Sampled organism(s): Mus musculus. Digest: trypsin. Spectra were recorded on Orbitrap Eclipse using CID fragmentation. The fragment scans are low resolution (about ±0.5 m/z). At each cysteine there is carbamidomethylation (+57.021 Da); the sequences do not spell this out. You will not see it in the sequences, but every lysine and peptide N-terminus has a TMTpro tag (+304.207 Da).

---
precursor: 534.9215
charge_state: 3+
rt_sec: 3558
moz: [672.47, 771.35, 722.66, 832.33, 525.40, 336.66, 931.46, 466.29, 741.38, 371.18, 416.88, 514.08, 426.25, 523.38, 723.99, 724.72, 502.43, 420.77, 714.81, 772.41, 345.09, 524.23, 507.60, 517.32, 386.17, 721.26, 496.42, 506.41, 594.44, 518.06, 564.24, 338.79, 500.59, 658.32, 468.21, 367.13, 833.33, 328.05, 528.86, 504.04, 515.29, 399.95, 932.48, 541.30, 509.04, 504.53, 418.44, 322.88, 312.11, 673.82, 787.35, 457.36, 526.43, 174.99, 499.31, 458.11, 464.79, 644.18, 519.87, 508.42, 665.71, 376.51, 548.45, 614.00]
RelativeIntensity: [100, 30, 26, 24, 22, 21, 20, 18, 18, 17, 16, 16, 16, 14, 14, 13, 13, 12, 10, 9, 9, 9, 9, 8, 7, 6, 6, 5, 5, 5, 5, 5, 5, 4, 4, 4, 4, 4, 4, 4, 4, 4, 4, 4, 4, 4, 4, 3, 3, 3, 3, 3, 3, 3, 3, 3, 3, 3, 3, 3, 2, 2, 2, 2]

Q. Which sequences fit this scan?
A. YGFCVMDNHR (99%)

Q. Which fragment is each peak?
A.
  672.47 b3 or y5
  771.35 y6
  832.33 b4
  525.40 b2
  336.66 y5++
  931.46 y7 or b5
  466.29 y7++ or b5++
  416.88 b4++
  426.25 y3
  714.81 b9++
  772.41 y6 M+1
  468.21 b1
  833.33 b4 M+1
  541.30 y4
  312.11 y2
  526.43 b2 M+1

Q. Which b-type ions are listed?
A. b1, b2, b4 and b9.

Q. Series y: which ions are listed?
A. y2, y3, y4, y5 and y6.

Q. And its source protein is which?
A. DNA topoisomerase 1 (Top1, Q04750), residues 340 to 349.